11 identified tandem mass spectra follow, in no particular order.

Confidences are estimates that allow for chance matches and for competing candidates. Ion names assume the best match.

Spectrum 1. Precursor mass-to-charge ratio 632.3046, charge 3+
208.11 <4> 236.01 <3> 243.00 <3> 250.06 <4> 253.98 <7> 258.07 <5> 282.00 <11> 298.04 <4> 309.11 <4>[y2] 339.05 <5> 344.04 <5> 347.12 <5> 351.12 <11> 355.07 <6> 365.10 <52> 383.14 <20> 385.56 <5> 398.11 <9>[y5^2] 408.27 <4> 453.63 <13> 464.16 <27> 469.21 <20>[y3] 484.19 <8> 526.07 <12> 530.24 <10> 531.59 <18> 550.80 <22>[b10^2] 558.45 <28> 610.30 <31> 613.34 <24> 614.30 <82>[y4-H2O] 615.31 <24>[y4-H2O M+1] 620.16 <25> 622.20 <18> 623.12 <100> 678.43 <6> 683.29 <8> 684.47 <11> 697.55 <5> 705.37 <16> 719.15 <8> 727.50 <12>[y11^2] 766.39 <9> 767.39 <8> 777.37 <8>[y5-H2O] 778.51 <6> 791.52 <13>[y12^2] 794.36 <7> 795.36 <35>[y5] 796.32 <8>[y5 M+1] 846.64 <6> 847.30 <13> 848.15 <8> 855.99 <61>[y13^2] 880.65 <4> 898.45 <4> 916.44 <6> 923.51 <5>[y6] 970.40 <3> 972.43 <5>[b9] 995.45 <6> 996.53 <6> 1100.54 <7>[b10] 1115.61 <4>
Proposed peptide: ALEQK[Label:2H(4)]PDDAQYYC[Carbamidomethyl]QR[Label:13C(6)]
Chance of being right: 0.99
Formula: C74[13C]6H117[2H]4N23O28S; Bond coverage: 7 of 14; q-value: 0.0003

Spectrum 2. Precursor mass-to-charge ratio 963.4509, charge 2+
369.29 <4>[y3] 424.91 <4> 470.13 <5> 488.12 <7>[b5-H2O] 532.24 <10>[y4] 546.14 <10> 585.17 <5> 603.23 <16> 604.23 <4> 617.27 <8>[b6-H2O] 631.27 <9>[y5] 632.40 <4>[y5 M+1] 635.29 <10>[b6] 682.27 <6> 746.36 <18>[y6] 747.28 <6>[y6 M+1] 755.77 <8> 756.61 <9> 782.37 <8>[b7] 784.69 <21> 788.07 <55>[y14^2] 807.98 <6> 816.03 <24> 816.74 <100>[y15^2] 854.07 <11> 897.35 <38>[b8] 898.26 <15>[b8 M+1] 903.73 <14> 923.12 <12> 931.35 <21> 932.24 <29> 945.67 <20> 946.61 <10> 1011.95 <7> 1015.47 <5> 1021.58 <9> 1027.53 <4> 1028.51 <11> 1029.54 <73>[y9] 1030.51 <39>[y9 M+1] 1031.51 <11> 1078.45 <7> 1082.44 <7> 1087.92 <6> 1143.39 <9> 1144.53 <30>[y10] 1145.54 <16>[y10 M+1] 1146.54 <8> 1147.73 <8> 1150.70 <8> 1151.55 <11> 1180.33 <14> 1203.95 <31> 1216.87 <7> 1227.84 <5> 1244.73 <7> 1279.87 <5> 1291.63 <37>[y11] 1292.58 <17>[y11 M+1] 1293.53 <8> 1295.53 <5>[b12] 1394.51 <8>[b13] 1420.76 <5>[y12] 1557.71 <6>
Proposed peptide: FFGPGEFDPSVDVYAM[Oxidation]K[Label:2H(4)]
Chance of being right: 0.99
Formula: C90H120[2H]4N18O27S; Bond coverage: 10 of 16; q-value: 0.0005

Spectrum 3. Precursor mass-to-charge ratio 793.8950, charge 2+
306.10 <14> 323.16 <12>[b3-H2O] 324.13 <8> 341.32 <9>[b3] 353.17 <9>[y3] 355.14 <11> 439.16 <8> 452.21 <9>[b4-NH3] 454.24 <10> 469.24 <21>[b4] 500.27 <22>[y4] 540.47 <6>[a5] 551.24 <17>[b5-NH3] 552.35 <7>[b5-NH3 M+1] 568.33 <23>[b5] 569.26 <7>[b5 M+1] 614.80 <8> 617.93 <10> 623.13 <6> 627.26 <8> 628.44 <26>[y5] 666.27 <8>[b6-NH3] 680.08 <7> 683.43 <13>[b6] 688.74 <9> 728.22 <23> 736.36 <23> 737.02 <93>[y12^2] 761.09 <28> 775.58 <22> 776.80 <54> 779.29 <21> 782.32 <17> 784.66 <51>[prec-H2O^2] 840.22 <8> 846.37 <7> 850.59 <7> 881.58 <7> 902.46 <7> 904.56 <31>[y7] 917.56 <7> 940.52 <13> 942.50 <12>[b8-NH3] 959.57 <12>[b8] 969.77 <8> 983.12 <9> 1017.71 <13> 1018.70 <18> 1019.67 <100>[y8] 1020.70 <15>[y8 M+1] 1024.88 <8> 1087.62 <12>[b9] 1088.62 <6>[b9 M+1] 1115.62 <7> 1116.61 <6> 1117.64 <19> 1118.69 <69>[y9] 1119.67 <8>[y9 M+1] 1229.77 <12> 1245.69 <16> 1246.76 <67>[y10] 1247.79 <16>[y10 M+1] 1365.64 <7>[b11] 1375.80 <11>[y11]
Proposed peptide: NPEQVDLYQFMAK[Label:2H(4)]
Chance of being right: 0.99
Formula: C71H103[2H]4N17O22S; Bond coverage: 10 of 12; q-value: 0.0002

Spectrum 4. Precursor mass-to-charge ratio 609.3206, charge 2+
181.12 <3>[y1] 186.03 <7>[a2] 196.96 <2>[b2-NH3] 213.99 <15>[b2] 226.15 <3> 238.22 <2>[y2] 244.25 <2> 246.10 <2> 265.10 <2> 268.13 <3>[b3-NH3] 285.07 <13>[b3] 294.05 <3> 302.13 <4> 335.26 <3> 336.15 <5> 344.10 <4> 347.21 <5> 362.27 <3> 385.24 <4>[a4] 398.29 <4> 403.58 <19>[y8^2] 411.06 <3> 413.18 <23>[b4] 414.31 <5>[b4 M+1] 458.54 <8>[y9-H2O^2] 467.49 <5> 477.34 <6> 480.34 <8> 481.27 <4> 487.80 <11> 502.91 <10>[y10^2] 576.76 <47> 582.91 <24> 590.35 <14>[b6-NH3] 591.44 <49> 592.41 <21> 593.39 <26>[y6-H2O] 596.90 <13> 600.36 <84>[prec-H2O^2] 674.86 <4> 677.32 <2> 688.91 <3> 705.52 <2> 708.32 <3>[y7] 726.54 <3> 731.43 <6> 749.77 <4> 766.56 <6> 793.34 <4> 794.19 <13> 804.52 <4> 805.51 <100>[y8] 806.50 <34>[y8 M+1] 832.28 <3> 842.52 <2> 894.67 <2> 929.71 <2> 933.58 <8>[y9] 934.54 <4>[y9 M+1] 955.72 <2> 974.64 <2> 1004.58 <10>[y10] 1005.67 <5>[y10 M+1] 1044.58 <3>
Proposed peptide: NVAQPPASSQGR[Label:13C(6)]
Chance of being right: 0.98
Formula: C43[13C]6H82N18O18; Bond coverage: 6 of 11; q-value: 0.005

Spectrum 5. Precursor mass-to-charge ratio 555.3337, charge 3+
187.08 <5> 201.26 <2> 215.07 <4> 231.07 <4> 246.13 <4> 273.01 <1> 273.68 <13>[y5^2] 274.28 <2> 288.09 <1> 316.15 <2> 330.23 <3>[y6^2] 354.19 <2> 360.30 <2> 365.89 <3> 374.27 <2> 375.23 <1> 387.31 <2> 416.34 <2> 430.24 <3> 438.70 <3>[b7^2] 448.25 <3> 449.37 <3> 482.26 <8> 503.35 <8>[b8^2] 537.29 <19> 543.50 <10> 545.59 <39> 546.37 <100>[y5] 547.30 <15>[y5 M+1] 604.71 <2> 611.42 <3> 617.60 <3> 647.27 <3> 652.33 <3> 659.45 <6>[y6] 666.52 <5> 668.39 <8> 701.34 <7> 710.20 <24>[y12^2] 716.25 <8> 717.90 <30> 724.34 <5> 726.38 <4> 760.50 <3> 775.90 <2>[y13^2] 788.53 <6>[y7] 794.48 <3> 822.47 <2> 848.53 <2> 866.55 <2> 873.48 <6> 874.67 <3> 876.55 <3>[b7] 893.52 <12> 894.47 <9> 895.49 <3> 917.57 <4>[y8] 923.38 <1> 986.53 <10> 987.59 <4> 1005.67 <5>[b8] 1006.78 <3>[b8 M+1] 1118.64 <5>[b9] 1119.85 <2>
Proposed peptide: LK[Label:2H(4)]PQYLEELPGQLK[Label:2H(4)]
Chance of being right: 0.99
Formula: C77H118[2H]8N18O22; Bond coverage: 6 of 13; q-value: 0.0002

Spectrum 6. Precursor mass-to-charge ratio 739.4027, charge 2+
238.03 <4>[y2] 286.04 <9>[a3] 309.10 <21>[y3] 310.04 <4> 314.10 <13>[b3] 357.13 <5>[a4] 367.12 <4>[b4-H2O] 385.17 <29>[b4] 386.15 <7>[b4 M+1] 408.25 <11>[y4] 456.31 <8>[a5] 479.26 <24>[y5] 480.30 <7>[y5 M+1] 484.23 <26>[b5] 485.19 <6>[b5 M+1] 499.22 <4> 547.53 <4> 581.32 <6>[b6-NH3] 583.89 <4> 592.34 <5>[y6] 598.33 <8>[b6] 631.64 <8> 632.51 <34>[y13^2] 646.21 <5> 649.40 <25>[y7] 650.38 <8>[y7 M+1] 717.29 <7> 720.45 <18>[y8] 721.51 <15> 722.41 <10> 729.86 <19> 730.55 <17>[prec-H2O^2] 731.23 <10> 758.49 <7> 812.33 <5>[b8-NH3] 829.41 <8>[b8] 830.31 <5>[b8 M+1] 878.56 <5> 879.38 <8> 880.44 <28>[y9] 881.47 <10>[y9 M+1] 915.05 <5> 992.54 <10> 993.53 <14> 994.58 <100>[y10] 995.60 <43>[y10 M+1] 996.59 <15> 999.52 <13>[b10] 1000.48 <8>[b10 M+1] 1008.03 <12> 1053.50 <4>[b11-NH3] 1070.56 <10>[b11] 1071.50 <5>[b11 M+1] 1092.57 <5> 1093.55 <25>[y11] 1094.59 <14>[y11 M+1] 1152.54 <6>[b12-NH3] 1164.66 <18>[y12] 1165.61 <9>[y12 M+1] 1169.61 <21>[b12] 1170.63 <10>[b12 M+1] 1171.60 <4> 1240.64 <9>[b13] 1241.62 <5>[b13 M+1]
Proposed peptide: VDVAVNC[Carbamidomethyl]AGIAVASK[Label:2H(4)]
Chance of being right: 0.99
Formula: C62H104[2H]4N18O21S; Bond coverage: 12 of 14; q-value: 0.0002

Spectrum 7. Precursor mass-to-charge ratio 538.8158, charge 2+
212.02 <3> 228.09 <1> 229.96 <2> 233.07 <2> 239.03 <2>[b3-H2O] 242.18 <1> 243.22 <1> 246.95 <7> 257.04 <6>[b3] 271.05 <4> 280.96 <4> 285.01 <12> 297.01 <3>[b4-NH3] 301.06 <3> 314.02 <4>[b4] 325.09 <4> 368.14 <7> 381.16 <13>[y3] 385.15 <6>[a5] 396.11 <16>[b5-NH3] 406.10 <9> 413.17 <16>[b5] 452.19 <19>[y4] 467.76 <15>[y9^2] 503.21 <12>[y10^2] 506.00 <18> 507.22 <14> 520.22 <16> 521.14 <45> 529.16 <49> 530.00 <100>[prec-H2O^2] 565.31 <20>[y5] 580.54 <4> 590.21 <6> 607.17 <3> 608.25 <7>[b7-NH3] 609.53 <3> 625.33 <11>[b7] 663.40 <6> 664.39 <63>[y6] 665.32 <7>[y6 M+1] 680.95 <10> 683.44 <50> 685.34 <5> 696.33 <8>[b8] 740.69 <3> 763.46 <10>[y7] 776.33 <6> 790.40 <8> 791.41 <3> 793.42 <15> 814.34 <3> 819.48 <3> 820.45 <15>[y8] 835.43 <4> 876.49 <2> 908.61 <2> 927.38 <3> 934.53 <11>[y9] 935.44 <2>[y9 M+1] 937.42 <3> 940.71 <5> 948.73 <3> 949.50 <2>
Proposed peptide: AANGVVLATEK[Label:2H(4)]
Chance of being right: 0.99
Formula: C46H77[2H]4N13O16; Bond coverage: 8 of 10; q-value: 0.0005

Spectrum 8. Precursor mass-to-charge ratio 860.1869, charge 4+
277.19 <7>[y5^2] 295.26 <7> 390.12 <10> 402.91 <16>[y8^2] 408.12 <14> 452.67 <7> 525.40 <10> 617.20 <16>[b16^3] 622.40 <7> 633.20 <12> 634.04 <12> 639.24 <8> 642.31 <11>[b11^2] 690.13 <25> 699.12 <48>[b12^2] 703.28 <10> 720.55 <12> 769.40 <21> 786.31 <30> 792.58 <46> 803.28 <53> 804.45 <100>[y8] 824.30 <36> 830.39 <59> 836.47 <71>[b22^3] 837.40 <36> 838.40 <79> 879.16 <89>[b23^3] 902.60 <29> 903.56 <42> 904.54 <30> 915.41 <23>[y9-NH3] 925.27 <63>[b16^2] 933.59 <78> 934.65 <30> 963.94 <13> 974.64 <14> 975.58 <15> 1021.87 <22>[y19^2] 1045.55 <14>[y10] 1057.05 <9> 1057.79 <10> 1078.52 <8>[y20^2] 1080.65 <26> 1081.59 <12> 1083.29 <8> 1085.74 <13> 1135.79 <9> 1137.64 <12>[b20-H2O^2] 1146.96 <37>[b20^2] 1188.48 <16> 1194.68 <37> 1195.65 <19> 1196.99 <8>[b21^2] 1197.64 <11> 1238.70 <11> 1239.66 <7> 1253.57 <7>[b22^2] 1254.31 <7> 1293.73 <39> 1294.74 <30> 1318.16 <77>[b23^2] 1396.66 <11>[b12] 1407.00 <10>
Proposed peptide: LGQHAHPFFFTIPQNLPC[Carbamidomethyl]SVTLQPGPEDTGK[Label:2H(4)]
Chance of being right: 0.90
Formula: C156H229[2H]4N41O45S; Bond coverage: 8 of 30; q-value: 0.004

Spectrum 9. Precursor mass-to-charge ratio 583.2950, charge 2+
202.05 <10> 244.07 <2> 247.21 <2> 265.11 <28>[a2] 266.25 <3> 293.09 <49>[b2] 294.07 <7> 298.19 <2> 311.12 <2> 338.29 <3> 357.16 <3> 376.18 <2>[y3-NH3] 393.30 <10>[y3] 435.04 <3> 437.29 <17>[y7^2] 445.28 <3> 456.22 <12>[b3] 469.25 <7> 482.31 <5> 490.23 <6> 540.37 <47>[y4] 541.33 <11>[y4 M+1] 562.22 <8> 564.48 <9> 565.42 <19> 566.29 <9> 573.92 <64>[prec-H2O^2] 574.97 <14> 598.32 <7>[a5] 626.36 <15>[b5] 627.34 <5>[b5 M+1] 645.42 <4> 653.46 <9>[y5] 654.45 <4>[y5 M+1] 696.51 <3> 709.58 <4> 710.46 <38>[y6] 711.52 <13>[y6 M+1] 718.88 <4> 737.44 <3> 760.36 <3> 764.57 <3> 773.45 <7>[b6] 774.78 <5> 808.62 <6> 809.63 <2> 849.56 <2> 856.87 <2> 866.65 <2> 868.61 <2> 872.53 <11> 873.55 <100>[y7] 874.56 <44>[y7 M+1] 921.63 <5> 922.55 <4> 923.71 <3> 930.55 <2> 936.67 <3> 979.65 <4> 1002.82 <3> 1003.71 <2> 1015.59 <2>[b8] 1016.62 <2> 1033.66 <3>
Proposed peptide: YEYGIFNQK[Label:2H(4)]
Chance of being right: 0.98
Formula: C55H72[2H]4N12O16; Bond coverage: 6 of 8; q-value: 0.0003

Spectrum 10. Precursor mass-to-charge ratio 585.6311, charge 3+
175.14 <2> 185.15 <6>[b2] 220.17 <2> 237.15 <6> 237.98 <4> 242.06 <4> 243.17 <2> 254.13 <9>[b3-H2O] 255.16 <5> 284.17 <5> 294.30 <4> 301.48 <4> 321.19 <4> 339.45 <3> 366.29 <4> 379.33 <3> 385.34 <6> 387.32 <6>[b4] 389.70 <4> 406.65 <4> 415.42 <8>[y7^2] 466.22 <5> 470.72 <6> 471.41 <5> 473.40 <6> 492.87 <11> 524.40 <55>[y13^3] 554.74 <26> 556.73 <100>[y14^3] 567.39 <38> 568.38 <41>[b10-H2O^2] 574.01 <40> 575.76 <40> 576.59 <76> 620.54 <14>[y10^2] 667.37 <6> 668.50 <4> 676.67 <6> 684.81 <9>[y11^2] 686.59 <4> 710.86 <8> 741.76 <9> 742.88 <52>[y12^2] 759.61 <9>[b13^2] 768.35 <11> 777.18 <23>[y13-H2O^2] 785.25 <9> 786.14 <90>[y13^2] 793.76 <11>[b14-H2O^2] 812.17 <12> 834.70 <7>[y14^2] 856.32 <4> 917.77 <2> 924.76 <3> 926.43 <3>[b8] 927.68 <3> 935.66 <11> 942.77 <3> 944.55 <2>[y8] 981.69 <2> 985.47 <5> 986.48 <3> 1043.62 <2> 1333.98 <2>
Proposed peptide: SPSDEYK[Label:2H(4)]DNLHQVSK[Label:2H(4)]
Chance of being right: 0.99
Formula: C74H107[2H]8N21O28; Bond coverage: 8 of 14; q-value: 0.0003

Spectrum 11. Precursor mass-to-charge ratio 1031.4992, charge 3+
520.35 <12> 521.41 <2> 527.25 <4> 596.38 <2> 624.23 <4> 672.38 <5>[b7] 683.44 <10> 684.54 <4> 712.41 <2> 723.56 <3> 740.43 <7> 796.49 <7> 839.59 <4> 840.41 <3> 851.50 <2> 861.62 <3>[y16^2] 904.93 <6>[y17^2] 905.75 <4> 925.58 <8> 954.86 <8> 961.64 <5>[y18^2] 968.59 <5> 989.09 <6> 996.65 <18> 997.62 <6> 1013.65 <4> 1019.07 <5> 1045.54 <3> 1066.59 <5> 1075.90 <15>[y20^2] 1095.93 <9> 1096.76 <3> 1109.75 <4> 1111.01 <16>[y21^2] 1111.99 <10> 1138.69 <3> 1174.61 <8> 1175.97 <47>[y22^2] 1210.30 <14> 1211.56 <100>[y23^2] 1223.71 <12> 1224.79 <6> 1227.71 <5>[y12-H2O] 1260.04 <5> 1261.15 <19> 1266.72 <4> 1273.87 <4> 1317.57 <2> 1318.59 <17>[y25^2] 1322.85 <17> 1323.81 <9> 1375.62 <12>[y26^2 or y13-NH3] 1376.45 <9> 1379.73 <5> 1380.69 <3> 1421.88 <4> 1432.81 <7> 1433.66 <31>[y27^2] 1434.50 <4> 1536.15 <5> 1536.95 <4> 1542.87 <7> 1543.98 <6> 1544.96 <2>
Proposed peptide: GAVDDDVAEADIISTVEFNHSGELLATGDK[Label:2H(4)]
Chance of being right: 0.90
Formula: C131H202[2H]4N34O52; Bond coverage: 9 of 29; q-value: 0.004

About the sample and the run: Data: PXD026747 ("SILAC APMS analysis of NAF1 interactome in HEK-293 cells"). Sample from Homo sapiens. The peptides come from proteins digested with trypsin. The peptides were measured on LTQ Orbitrap Elite. The fragment scans are low resolution (about ±0.5 m/z).